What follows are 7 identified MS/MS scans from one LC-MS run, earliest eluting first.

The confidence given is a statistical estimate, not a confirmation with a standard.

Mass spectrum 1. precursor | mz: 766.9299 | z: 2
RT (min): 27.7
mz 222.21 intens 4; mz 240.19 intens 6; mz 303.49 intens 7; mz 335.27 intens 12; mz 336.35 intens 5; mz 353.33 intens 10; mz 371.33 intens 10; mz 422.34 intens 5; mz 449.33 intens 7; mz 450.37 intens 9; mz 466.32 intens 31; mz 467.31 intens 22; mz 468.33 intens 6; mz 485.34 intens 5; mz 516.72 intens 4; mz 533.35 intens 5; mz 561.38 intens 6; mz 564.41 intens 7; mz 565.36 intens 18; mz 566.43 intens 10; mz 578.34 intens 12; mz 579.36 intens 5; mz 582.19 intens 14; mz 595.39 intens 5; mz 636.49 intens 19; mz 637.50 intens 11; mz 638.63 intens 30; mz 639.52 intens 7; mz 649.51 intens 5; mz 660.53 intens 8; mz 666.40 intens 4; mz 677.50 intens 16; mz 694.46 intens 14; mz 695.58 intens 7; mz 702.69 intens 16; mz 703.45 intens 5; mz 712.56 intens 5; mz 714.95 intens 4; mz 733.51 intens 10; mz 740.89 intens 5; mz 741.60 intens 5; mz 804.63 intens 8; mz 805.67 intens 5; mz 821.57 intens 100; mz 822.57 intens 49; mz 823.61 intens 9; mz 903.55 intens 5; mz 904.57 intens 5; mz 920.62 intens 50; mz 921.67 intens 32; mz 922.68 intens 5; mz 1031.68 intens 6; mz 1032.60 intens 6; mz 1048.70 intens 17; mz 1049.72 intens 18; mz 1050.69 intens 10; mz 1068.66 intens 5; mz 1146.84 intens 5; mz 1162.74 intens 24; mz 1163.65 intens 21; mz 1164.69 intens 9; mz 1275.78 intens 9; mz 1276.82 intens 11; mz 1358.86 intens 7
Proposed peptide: EKLNQVANAVYKR, probability 99%
Precursor mass error: -1.2 ppm
Observed mass: 1531.845 Da
Order not fixed by the main ion series: A7-N8
Identified fragments:
303.49 → y2 +KR
466.32 → y3 +Y
565.36 → y4 +V
636.49 → y5 +A
821.57 → y7 +AN
920.62 → y8 +V
1048.70 → y9 +Q
1162.74 → y10 +N
582.19 → y10²⁺
1275.78 → y11 +L
638.63 → y11²⁺
702.69 → y12²⁺ +K
371.33 → b3 +EKL
485.34 → b4 +N
712.56 → b6 +QV
1358.86 → b12
733.51 → y6-NH3
903.55 → y8-NH3
1031.68 → y9-NH3
240.19 → b2-H2O
353.33 → b3-H2O
595.39 → b5-H2O
694.46 → b6-H2O
1049.72 → b10-H2O
822.57 → y7 13C
921.67 → y8 13C
1163.65 → y10 13C

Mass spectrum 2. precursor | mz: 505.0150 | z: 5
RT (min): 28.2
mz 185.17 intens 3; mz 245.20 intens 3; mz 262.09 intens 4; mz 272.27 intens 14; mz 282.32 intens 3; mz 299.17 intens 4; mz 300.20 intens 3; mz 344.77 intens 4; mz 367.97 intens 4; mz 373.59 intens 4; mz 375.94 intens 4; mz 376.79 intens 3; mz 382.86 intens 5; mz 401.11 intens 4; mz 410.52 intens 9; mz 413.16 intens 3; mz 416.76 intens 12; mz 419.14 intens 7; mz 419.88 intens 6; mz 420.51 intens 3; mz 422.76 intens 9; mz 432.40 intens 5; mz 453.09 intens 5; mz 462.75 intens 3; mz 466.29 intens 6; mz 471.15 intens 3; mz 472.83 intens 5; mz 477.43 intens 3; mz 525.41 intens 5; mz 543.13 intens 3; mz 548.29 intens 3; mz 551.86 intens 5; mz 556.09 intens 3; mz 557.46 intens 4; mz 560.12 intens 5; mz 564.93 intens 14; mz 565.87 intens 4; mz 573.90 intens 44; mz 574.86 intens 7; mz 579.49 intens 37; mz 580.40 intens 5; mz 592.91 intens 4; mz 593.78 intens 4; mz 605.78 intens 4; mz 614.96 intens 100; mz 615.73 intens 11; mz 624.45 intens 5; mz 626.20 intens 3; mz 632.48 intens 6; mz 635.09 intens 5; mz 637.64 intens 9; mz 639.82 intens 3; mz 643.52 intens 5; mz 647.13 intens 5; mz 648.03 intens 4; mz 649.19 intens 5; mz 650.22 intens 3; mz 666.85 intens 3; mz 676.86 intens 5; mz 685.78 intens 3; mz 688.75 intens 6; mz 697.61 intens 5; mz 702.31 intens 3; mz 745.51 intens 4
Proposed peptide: C[+57.0215]HEC[+57.0215]DTKNTFAC[+57.0215]DHIVTC[+57.0215]PR, probability 90%
Precursor mass error: -0.7 ppm
Observed mass: 2520.039 Da
Order not fixed by the main ion series: C1-D5, T6-F10, C12-H14, V16-T17, P19-R20
Identified fragments:
272.27 → y2 +PR
432.40 → y3 +C[+57.0215]
632.48 → y5 +VT
745.51 → y6 +I
579.49 → y9²⁺ +C[+57.0215]DH
614.96 → y10²⁺ +A
410.52 → y10³⁺
702.31 → b5
564.93 → b9-H2O²⁺
573.90 → b9²⁺ or y14³⁺

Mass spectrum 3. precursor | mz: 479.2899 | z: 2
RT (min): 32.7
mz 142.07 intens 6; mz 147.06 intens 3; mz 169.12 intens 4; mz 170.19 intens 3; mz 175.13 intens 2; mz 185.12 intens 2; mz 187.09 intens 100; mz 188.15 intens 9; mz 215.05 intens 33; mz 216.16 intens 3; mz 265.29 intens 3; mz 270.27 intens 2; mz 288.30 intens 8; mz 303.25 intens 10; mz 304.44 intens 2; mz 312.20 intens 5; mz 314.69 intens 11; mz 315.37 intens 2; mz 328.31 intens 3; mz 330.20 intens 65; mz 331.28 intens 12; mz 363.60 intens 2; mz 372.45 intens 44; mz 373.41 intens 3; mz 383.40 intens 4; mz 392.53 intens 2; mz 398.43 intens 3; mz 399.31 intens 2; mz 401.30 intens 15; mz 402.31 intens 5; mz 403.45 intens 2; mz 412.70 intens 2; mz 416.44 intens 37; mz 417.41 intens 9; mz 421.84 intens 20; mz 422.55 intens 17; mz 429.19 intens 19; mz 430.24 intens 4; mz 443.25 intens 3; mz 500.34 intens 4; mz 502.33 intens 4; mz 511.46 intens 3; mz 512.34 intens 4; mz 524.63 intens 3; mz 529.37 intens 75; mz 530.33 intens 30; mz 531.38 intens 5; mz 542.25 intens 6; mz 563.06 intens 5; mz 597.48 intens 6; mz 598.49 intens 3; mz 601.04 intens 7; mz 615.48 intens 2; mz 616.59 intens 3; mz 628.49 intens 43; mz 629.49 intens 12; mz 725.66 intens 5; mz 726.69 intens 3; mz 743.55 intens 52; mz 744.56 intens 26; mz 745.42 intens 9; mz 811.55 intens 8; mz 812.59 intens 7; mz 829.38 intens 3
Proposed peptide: DVDVILRK, probability 99%
Precursor mass error: -0.2 ppm
Observed mass: 956.565 Da
Order not fixed by the main ion series: none
Identified fragments:
147.06 → y1 +K
303.25 → y2 +R
416.44 → y3 +L
529.37 → y4 +I
628.49 → y5 +V
314.69 → y5²⁺
743.55 → y6 +D
372.45 → y6²⁺
421.84 → y7²⁺ +V
215.05 → b2 +DV
330.20 → b3 +D
429.19 → b4 +V
542.25 → b5 +I
811.55 → b7 +LR
512.34 → y4-NH3
312.20 → b3-H2O
187.09 → a2
417.41 → y3 13C
430.24 → b4 13C
530.33 → y4 13C
629.49 → y5 13C
744.56 → y6 13C

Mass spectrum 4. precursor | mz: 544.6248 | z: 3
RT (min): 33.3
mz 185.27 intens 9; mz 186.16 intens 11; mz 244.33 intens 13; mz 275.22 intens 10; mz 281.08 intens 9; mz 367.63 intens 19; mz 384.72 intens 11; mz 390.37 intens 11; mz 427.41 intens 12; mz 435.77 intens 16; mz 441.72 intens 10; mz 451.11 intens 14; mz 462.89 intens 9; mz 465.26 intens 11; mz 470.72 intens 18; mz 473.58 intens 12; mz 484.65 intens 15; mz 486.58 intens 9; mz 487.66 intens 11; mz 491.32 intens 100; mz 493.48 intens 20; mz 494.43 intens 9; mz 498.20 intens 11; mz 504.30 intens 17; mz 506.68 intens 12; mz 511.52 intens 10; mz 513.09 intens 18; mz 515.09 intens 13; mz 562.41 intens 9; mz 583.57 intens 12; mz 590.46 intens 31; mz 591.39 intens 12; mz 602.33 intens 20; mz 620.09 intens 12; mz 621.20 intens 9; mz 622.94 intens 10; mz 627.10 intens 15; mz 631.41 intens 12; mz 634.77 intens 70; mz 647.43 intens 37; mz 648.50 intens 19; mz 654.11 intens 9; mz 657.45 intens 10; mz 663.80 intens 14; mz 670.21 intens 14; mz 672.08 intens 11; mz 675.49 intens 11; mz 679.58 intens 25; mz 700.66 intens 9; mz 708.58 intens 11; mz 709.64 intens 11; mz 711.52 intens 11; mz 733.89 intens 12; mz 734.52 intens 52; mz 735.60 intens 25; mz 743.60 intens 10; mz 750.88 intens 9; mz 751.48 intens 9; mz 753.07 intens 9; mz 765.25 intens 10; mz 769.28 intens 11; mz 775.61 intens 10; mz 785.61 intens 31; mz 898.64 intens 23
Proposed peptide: LKNLNSDISGVTDQK, probability 99%
Precursor mass error: -0.0 ppm
Observed mass: 1630.853 Da
Order not fixed by the main ion series: L1-N5, S6-D7
Identified fragments:
275.22 → y2 +QK
390.37 → y3 +D
491.32 → y4 +T
590.46 → y5 +V
647.43 → y6 +G
734.52 → y7 +S
583.57 → b5
785.61 → b7 +SD
898.64 → b8 +I
493.48 → b9²⁺ +S
679.58 → b13²⁺
743.60 → b14²⁺ +Q
591.39 → y5 13C
648.50 → y6 13C
735.60 → y7 13C

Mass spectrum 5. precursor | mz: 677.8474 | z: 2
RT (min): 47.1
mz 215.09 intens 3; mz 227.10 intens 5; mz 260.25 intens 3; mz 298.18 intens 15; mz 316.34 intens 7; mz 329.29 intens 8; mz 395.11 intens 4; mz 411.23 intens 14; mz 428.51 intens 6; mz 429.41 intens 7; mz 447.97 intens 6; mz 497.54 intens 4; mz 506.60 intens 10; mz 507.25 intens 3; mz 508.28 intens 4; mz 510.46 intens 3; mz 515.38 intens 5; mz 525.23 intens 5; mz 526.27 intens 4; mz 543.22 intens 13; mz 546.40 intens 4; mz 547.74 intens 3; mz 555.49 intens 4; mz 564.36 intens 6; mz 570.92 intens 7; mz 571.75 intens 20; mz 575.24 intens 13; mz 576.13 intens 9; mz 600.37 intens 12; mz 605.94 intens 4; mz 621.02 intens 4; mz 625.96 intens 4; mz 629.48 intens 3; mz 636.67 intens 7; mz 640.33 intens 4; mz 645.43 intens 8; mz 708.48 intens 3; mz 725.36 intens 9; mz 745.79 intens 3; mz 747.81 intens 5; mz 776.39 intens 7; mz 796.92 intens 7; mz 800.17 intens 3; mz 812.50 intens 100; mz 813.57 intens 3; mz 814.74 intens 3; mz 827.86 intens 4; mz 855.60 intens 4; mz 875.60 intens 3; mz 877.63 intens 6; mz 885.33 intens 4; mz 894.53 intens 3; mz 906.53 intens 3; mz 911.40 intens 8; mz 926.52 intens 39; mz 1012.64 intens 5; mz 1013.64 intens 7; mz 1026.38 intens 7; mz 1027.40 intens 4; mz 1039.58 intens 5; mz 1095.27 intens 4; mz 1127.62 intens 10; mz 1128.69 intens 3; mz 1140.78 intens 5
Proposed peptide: DVTLNPDPNEIK, probability 99%
Precursor mass error: +1.9 ppm
Observed mass: 1353.680 Da
Order not fixed by the main ion series: D1-V2, P8-E10, I11-K12
Identified fragments:
260.25 → y2 +IK
600.37 → y5 +PNE
812.50 → y7 +PD
926.52 → y8 +N
1039.58 → y9 +L
1140.78 → y10 +T
215.09 → b2 +DV
316.34 → b3 +T
429.41 → b4 +L
543.22 → b5 +N
640.33 → b6 +P
298.18 → b3-H2O
411.23 → b4-H2O
525.23 → b5-H2O
515.38 → a5
813.57 → y7 13C

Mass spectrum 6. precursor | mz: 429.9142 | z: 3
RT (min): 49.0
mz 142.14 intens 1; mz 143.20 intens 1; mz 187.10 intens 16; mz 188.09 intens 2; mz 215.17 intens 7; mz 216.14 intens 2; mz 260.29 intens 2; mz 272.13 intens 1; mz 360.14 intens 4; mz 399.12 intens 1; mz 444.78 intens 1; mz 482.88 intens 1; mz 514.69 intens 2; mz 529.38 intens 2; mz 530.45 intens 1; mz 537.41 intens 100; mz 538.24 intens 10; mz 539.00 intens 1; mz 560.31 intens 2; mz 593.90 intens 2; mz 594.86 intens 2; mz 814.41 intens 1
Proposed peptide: TLWEIQKELK, probability 90%
Precursor mass error: -2.1 ppm
Observed mass: 1286.721 Da
Order not fixed by the main ion series: W3-E8, L9-K10
Identified fragments:
260.29 → y2 +LK
537.41 → y8²⁺
593.90 → y9²⁺ +L
215.17 → b2 +TL
514.69 → b8²⁺
187.10 → a2

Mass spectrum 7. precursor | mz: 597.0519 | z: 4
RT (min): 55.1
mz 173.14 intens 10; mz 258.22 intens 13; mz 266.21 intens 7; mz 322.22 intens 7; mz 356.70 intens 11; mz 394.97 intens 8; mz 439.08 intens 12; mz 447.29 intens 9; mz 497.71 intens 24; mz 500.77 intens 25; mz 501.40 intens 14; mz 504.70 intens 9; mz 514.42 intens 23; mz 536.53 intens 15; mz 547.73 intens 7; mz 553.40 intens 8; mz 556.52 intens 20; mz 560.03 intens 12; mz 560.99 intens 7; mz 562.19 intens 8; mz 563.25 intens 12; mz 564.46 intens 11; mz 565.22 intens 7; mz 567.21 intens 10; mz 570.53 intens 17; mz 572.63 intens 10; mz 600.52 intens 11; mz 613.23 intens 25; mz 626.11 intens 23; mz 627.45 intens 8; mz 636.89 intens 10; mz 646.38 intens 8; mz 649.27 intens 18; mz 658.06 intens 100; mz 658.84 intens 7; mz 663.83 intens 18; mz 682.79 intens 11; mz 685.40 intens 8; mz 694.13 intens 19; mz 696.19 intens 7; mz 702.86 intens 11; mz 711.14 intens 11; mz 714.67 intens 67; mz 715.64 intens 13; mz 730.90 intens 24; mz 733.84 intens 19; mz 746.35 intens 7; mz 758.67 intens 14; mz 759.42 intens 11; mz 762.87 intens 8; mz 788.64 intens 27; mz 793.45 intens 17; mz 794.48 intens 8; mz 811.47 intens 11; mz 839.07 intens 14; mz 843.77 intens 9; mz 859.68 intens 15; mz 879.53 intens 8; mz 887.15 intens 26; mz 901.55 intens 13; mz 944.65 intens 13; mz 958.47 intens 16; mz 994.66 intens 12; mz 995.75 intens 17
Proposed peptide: VPSITDPTFIDQAVKAHNEM[+15.9949]R, probability 99%
Precursor mass error: -0.4 ppm
Observed mass: 2384.178 Da
Order not fixed by the main ion series: V1-T5, P7-T8, I10-D11, Q12-A13, K15-E19, M20-R21
Identified fragments:
322.22 → y2 +M[+15.9949]R
901.55 → y7
500.77 → y8²⁺ +V
600.52 → y10²⁺ +QA
714.67 → y12²⁺ +ID
887.15 → y15²⁺ +PTF
944.65 → y16²⁺ +D
613.23 → b6
811.47 → b8 +PT
958.47 → b9 +F
266.21 → b3-H2O
793.45 → b8-H2O
536.53 → b10²⁺ or y9²⁺
658.06 → y11²⁺ or b12²⁺
794.48 → b8-H2O 13C

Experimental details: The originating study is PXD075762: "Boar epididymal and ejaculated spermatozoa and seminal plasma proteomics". Sample species: Sus scrofa domesticus. Recorded for this sample: strain: Pietrain; material: epididymal spermatozoa; health: mature fertile; fraction: gel band 14; extract: SDS extraction, SDS-PAGE in-gel tryptic digest. Proteins were digested with trypsin. Tandem mass spectra were obtained on LTQ Orbitrap Velos by means of CID fragmentation. Fragments were measured at unit resolution, so match them within 0.5 m/z.